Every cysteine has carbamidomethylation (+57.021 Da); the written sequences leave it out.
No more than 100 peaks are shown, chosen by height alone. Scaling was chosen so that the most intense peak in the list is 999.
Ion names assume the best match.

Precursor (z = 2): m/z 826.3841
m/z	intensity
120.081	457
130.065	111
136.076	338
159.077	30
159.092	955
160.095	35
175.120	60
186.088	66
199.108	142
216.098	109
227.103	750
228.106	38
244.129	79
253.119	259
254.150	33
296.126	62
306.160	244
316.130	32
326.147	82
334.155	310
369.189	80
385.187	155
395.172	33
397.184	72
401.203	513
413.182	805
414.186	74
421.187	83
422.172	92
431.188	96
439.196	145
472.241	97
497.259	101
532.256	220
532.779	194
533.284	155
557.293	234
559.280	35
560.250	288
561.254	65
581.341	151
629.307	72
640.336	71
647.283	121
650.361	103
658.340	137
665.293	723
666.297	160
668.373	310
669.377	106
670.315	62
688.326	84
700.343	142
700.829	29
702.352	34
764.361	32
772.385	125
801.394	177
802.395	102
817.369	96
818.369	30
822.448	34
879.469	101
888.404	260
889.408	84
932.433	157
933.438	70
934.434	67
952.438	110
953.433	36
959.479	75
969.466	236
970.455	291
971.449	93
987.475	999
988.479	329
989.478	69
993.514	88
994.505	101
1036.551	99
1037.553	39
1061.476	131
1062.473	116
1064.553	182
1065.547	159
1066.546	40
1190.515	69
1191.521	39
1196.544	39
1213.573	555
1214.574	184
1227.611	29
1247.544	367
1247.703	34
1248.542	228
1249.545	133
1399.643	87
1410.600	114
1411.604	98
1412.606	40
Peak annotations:
120.081: imm(F)
159.092: imm(W)
160.095: imm(W) isotope
199.108: internal PE-CO
216.098: b2+
227.103: internal PE
228.106: internal PE isotope
253.119: y2+
306.160: internal WF-CO
316.130: internal EW
334.155: internal WF
413.182: b4-H2O+
414.186: b4-H2O+ isotope
421.187: y3-H2O+
431.188: b4+
439.196: y3+
559.280: b5+
560.250: internal PEWF
561.254: internal PEWF isotope
647.283: y5-H2O+
665.293: y5+
666.297: y5+ isotope
670.315: b6-H2O+
688.326: b6+
764.361: y6+
817.369: b7+
818.369: b7+ isotope
888.404: b8+
889.408: b8+ isotope
959.479: a9+
969.466: b9-H2O+
970.455: b9-NH3+
987.475: b9+
988.479: b9+ isotope
989.478: b9+ 2nd isotope
1196.544: b11-NH3+
1213.573: b11+
1214.574: b11+ isotope
1399.643: b12+
Candidate: NTNTKEEAVPEWFS, 99%
Modified residues: none | Formula: C73H106N18O26 | Error: +0.7 ppm | Share of listed intensity explained: 57% | Source protein: Sll0185 protein (sll0185, Q55770) | Position in protein: 406-419 | Protein's organism: Synechocystis sp. | Measured neutral mass: 1650.754 Da

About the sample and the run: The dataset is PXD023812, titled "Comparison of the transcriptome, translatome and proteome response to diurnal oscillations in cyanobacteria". The sample was taken from Synechocystis sp. PCC 6803 substr. GT-I. The digesting enzyme was trypsin. Precursors were fragmented using HCD; instrument: Q Exactive HF.